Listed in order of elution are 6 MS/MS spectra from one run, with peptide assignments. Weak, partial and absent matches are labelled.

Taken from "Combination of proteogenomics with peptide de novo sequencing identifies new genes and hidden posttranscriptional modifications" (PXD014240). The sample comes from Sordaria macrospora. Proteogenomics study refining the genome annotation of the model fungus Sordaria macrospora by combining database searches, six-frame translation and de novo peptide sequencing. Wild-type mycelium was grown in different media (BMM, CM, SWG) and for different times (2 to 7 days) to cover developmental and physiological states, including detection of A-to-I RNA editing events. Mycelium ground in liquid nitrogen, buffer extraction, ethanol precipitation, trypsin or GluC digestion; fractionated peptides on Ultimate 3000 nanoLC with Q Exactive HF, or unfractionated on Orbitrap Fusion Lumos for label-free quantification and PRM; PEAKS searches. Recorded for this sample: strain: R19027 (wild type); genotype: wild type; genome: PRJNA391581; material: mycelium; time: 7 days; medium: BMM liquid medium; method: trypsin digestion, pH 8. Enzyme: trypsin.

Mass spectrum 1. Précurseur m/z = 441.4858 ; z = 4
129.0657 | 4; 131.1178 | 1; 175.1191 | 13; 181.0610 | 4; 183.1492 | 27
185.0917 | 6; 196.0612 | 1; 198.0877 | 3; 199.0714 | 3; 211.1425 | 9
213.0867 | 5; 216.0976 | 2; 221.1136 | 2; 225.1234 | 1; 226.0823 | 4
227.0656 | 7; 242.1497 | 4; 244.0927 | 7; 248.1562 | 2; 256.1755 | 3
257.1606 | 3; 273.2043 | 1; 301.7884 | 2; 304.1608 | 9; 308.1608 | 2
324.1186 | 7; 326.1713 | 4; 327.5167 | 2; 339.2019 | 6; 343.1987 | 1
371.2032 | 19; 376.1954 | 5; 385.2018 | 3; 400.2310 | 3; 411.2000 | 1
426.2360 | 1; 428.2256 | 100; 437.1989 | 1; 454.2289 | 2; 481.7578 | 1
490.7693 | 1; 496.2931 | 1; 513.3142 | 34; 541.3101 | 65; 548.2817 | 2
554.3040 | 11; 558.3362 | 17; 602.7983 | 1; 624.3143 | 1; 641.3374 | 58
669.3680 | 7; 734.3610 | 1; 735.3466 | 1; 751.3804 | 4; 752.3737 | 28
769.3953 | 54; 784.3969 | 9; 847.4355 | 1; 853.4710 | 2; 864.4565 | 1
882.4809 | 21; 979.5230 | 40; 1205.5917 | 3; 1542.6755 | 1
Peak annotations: 175.12 [y1 +R] | 304.16 [y2 +E] | 221.11 [y3(2+) +H] | 554.30 [y4 +I] | 641.34 [y5 +S] | 769.40 [y6 +Q] | 385.20 [y6(2+)] | 882.48 [y7 +L] | 979.52 [y8 +P] | 256.18 [b2 +RV] | 371.20 [b3 +D] | 428.23 [b4 +G] | 541.31 [b5 +L] | 669.37 [b6 +Q] | 784.40 [b7 +D] | 624.31 [y5-17] | 751.38 [y6-18] | 752.37 [y6-17] | 376.20 [y6-18(2+)] | 481.76 [y8-17(2+)] | 1205.59 [y10-17] | 411.20 [b4-17] | 400.23 [a4] | 513.31 [a5] | 183.15 [internal-PL-28] | 185.09 [internal-DP-28] | 198.09 [internal-QS-18] | 211.14 [internal-PL] | 213.09 [internal-DP] | 216.10 [internal-QS] | 242.15 [internal-LQ] | 244.09 [internal-QD] | 326.17 [internal-DPL] | 339.20 [internal-PLQ] | 426.24 [internal-PLQS] | 454.23 [internal-LQDP]
Sequence: RVDGLQDPLQSIHER, almost certain
Elemental formula: C74H123N25O25

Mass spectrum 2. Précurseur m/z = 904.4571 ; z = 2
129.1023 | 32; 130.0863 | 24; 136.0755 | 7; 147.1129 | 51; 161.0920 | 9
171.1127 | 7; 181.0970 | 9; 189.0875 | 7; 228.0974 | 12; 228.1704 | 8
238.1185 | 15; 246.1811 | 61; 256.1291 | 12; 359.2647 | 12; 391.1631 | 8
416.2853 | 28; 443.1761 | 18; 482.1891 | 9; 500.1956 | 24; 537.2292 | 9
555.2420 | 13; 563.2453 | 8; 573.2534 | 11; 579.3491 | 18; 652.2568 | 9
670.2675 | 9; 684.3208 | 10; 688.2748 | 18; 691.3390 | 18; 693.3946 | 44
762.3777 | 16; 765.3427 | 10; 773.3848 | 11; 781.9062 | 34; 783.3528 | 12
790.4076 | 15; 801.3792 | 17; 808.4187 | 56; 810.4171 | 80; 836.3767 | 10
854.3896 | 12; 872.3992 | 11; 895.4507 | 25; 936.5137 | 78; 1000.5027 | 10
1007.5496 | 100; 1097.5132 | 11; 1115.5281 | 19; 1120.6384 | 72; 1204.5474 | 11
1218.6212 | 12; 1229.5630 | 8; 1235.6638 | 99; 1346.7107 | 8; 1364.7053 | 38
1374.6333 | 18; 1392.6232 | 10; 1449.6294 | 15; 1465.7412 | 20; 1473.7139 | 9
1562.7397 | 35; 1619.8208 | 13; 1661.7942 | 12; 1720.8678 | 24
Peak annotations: 147.11 [y1 +K] | 246.18 [y2 +V] | 359.26 [y3 +L] | 416.29 [y4 +G] | 579.35 [y5 +Y] | 693.39 [y6 +N] | 808.42 [y7 +D] | 936.51 [y8 +K] | 1007.55 [y9 +A] | 1120.64 [y10 +L] | 1235.66 [y11 +D] | 1364.71 [y12 +E] | 1465.74 [y13 +T] | 781.91 [y14(2+) +P] | 1619.82 [y15 +G] | 810.42 [y15(2+)] | 1720.87 [y16 +T] | 189.09 [b2 +ST] | 573.25 [b6] | 688.27 [b7 +D] | 872.40 [b9 +LA] | 1000.50 [b10 +K] | 1115.53 [b11 +D] | 1229.56 [b12 +N] | 1392.62 [b13 +Y] | 1449.63 [b14 +G] | 1562.74 [b15 +L] | 1661.79 [b16 +V] | 129.10 [y1-18] | 130.09 [y1-17] | 228.17 [y2-18] | 790.41 [y7-18] | 1218.62 [y11-17] | 1346.71 [y12-18] | 773.38 [y14-17(2+)] | 228.10 [b3-18] | 555.24 [b6-18] | 670.27 [b7-18] | 783.35 [b8-18] | 854.39 [b9-18] | 1097.51 [b11-18] | 1374.63 [b13-18] | 161.09 [a2] | 895.45 [parent-18(2+)] | 171.11 [internal-GL] | 238.12 [internal-TGP-18] | 256.13 [internal-TGP] | 443.18 [internal-PTED] | 136.08 [imm Y]
Sequence: STGPTEDLAKDNYGLVK, almost certain
Elemental formula: C78H126N20O29

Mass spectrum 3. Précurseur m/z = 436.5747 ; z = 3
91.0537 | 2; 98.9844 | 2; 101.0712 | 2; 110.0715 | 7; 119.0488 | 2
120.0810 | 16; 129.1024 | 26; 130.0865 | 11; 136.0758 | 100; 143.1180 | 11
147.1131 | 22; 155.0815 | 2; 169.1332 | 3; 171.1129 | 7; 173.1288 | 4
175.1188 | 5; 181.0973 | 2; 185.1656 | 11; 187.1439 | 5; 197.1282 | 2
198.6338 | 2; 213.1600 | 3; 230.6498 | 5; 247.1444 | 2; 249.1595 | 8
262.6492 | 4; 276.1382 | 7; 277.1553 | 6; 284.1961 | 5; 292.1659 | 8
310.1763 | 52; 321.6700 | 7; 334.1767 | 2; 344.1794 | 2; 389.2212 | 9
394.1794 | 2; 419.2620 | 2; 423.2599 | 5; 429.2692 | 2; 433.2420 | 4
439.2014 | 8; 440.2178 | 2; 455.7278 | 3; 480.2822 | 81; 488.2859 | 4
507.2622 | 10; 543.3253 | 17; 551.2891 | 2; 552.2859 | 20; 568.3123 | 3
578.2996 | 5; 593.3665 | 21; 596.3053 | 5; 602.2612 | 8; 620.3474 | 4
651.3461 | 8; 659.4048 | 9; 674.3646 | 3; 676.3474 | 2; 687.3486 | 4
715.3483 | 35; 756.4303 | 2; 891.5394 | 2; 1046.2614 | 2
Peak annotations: 147.11 [y1 +K] | 310.18 [y2 +Y] | 423.26 [y3 +I] | 480.28 [y4 +G] | 593.37 [y5 +I] | 756.43 [y6 +Y] | 276.14 [b2 +M[Oxidation]K] | 389.22 [b3 +L] | 552.29 [b4 +Y] | 715.35 [b5 +Y] | 129.10 [y1-18] | 130.09 [y1-17] | 292.17 [y2-18] | 488.29 [b4-64] | 651.35 [b5-64] | 143.12 [internal-IG-28] | 171.11 [internal-IG] | 249.16 [internal-LY-28] | 277.16 [internal-LY] | 284.20 [internal-IGI] | 334.18 [internal-YIG] | 440.22 [internal-LYY] | 568.31 [internal-KLYY] | 136.08 [imm Y]
Sequence: M[Oxidation]KLYYIGIYK, almost certain
Elemental formula: C64H98N12O15S

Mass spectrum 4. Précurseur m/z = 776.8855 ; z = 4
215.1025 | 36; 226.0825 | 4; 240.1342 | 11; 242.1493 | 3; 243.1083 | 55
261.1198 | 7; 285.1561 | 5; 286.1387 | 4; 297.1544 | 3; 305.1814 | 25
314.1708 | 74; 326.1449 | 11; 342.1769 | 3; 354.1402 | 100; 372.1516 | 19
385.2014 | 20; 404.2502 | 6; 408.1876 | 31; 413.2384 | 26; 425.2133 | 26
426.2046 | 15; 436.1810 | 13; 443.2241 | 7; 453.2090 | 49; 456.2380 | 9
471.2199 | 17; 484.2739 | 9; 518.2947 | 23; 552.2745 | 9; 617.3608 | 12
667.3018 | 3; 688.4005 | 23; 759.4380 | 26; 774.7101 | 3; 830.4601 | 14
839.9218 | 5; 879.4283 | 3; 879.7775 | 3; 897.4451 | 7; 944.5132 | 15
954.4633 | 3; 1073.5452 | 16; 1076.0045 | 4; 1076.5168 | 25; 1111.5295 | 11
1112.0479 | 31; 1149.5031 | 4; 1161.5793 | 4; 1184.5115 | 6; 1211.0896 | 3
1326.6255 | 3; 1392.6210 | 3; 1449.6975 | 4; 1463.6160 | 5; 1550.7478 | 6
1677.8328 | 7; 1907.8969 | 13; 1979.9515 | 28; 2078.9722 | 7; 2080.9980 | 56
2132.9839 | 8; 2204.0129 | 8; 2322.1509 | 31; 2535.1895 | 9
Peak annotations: 305.18 [y3 +TGK] | 404.25 [y4 +V] | 518.29 [y5 +N] | 617.36 [y6 +V] | 688.40 [y7 +A] | 759.44 [y8 +A] | 830.46 [y9 +A] | 944.51 [y10 +N] | 1073.55 [y11 +E] | 1677.83 [y16] | 1907.90 [y18 +DD] | 954.46 [y18(2+)] | 1076.00 [y21(2+) +ATA] | 1111.53 [y22(2+) +A] | 2535.19 [y25 +DVV] | 372.15 [b4] | 471.22 [b5 +V] | 2132.98 [y21-18] | 226.08 [b3-18] | 354.14 [b4-18] | 453.21 [b5-18] | 552.27 [b6-18] | 667.30 [b7-18] | 443.22 [a5] | 215.10 [internal-VD] | 242.15 [internal-VAA] | 243.11 [internal-GGQ] | 285.16 [internal-GQV] | 314.17 [internal-VVD] | 342.18 [internal-GGQV] | 413.24 [internal-VVDV]
Sequence: EGGQVVDVVAATADDKTC[Carbamidomethyl]SKENAAAVNVTGK, almost certain
Elemental formula: C127H214N38O50S

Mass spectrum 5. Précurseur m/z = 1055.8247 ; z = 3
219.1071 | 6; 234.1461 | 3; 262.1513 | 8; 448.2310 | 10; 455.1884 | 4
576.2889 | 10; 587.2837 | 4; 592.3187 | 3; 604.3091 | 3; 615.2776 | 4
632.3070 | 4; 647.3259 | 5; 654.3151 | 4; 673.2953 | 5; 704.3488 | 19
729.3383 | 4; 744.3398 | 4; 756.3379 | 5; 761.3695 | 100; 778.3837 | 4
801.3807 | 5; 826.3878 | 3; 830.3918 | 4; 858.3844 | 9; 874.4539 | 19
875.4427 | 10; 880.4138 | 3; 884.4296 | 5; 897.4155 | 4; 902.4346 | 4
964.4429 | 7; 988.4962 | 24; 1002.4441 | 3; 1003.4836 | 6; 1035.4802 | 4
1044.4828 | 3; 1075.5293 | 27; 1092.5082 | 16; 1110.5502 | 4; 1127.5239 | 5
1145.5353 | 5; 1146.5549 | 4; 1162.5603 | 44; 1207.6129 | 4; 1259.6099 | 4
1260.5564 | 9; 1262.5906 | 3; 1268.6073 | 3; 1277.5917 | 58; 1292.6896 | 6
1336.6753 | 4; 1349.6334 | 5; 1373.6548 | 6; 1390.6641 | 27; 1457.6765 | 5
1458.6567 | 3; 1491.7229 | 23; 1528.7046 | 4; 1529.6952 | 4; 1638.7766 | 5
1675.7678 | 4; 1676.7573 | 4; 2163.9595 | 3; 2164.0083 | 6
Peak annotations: 592.32 [y5] | 778.38 [y7 +GE] | 964.44 [y9 +GE] | 1035.48 [y10 +A] | 1092.51 [y11 +G] | 1262.59 [y13 +GI] | 1349.63 [y14 +S] | 761.37 [y7-17] | 897.42 [y19-17(2+)]
Sequence: LFPSTSSSTGGEM[Oxidation]GFSGGISGIGAGEGEGNVFR, about even
Probable second peptide in the scan: FAENGLGWKPAGGGDAFTLDSSNIGGAQWSR, charge 3, m/z 1056.17; its peaks: 262.15 [y2] | 448.23 [y3] | 576.29 [y4] | 647.33 [y5] | 704.35 [y6] | 874.45 [y8] | 988.50 [y9] | 1075.53 [y10] | 1162.56 [y11] | 1390.66 [y13] | 1457.68 [b15] | 1528.70 [b16] | 1638.78 [y15] | 1675.77 [b17] | 2164.01 [y22]

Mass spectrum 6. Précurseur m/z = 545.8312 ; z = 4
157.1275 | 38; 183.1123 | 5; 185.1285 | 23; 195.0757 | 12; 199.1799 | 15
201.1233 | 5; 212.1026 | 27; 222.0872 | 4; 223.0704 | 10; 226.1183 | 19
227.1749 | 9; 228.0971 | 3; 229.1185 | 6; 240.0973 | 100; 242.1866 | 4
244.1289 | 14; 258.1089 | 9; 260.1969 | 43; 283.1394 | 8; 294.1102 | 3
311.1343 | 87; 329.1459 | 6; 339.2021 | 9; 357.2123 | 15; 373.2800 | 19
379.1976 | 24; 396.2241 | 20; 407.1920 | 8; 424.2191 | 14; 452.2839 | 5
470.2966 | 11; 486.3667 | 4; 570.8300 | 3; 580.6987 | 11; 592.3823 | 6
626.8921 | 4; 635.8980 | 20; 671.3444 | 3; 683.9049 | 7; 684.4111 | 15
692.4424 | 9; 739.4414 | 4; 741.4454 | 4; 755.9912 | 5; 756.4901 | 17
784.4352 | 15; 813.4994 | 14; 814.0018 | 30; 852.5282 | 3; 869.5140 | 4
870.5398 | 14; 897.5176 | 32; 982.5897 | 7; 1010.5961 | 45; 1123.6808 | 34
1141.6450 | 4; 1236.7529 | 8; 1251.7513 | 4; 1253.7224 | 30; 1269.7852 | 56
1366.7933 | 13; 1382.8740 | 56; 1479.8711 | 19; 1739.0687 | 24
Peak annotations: 260.20 [y2 +LK] | 373.28 [y3 +L] | 486.37 [y4 +L] | 1269.79 [y11] | 1382.87 [y12 +L] | 755.99 [y13(2+) +K] | 813.50 [y14(2+) +D] | 1739.07 [y15 +L] | 258.11 [b2 +EQ] | 329.15 [b3 +A] | 242.19 [y2-18] | 626.89 [y11-17(2+)] | 240.10 [b2-18] | 311.13 [b3-18] | 424.22 [b4-18] | 183.11 [internal-LS-18] | 185.13 [internal-AI] | 199.18 [internal-IL-28] | 201.12 [internal-LS] | 227.17 [internal-IL] | 229.12 [internal-LD] | 244.13 [internal-DK] | 357.21 [internal-LDK] | 470.30 [internal-ILDK]
Sequence: EQAILDKLSAIRDQLLLLK, almost certain
Elemental formula: C98H174N26O29